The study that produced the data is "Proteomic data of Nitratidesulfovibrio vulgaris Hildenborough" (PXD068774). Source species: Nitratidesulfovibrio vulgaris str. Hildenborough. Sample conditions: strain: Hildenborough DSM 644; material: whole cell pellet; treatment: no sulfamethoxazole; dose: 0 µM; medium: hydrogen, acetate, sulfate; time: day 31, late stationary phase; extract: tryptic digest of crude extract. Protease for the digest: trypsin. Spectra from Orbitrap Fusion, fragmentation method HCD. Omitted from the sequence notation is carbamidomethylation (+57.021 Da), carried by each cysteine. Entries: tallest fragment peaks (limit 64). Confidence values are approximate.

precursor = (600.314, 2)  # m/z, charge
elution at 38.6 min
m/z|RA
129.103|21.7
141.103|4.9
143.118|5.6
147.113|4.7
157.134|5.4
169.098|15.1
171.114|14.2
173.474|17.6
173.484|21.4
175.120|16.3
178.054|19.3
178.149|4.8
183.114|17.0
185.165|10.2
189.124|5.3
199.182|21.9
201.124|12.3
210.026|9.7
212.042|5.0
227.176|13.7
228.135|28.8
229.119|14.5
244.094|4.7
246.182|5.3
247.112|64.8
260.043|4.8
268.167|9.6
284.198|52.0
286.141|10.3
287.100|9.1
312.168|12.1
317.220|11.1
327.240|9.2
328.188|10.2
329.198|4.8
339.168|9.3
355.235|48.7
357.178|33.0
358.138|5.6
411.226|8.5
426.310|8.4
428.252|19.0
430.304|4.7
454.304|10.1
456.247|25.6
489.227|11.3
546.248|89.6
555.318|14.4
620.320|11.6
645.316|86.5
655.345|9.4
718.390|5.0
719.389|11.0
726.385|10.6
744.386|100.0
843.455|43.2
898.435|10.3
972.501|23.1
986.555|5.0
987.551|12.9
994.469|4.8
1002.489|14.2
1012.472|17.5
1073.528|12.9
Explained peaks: {"175.120": "y1", "329.198": "y3", "489.227": "y4", "546.248": "y5", "645.316": "y6", "744.386": "y7", "843.455": "y8", "972.501": "y9", "228.135": "b3", "357.178": "b4", "456.247": "b5", "555.318": "b6", "312.168": "y3-NH3", "339.168": "b4-H2O", "428.252": "a5", "201.124": "int. VE-CO", "229.119": "int. VE", "286.141": "int. GVE", "328.188": "int. VEV", "355.235": "int. VVVG"}
Possible identities:
1) AGVEVVVGCPGR [99%]
Mods: only the fixed ones | Formula: C50H86N16O16S | Intensity explained: 53% | Bonds covered: 8 of 11 | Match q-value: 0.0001 | Source protein: ATP-dependent RNA helicase RhlE (rhlE, Q72AL0) | Location: 119-130 | Protein's organism: Nitratidesulfovibrio vulgaris | Neutral mass: 1198.613 Da